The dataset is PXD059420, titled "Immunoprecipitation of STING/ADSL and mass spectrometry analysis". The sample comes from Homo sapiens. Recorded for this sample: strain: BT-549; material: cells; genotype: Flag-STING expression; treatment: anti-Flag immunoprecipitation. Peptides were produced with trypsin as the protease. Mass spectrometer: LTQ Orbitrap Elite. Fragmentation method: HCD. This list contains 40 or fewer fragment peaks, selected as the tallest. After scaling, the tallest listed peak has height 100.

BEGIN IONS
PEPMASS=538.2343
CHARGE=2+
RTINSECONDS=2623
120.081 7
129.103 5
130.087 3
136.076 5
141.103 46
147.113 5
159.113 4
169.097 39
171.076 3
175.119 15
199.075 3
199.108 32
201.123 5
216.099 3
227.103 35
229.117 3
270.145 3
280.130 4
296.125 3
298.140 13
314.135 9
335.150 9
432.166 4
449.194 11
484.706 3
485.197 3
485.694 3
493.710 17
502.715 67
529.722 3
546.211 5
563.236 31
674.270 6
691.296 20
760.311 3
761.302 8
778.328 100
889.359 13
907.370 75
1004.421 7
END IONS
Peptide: APESQNNC[Carbamidomethyl]R, near certain
PTMs: carbamidomethylation on C8
Calculated monoisotopic mass: 1074.4513 Da
Bonds covered: 8 of 8
Source protein: Stimulator of interferon genes protein (STING1, Q86WV6)
Protein positions: 302-310
Precursor neutral mass: 1074.454 Da
Termini: one end was not made by the enzyme
Labelled peaks: 778.33: y6, 907.37: y7, 502.72: y8 2+, 141.10: a2, 169.10: b2, 227.10: int PE, 199.11: int PE-CO, 563.24: y4, 691.30: y5, 493.71: y8-H2O 2+, 175.12: y1, 889.36: y7-H2O, 298.14: b3, 449.19: y3, 335.15: y2, 314.14: int PES, 761.30: y6-NH3, 1004.42: y8, 674.27: y5-NH3, 546.21: y4-NH3, 280.13: b3-H2O, 432.17: y3-NH3, 760.31: y6-H2O, 529.72: p-NH3 2+, 296.13: int PES-H2O, 270.15: a3, 216.10: int SQ